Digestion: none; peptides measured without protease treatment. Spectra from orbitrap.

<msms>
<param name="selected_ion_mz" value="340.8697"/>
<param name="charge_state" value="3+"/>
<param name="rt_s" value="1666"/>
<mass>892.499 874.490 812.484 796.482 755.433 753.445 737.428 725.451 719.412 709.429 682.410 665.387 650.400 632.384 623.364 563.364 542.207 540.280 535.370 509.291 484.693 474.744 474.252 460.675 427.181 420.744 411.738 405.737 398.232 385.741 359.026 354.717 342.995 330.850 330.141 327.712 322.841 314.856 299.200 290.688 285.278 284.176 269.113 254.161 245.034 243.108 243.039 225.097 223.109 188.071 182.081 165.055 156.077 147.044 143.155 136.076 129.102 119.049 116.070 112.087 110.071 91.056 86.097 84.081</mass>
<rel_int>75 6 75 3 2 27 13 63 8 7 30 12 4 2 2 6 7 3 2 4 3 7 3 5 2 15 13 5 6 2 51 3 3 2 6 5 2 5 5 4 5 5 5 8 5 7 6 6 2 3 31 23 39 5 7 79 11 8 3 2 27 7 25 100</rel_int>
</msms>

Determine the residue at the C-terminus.
Histidine, symbol H.

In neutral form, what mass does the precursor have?
Taking the proton mass 1.00728 off the m/z and then multiplying by 3 gives 1019.587 Da.

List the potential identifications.
KPRVPLSSH 0.99

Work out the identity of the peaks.
84.081	immonium K-NH3
892.499	y8+
156.077	y1+
110.071	immonium H
86.097	immonium L/I
243.108	y2+
874.490	y8-H2O+
398.232	y7++
225.097	y2-H2O+
563.364	internal PRVPL
330.141	y3+
650.400	internal PRVPLS
540.280	y5+
112.087	immonium R-NH3

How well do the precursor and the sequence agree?
Error -0.3 ppm vs. calculated m/z 340.8698.

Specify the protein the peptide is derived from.
Ubiquitin carboxyl-terminal hydrolase 37 (USP37, Q86T82), residues 327 to 335.

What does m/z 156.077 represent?
The peak at m/z 156.077 is assigned to y1+, which represents the last residue (H), charge 1+.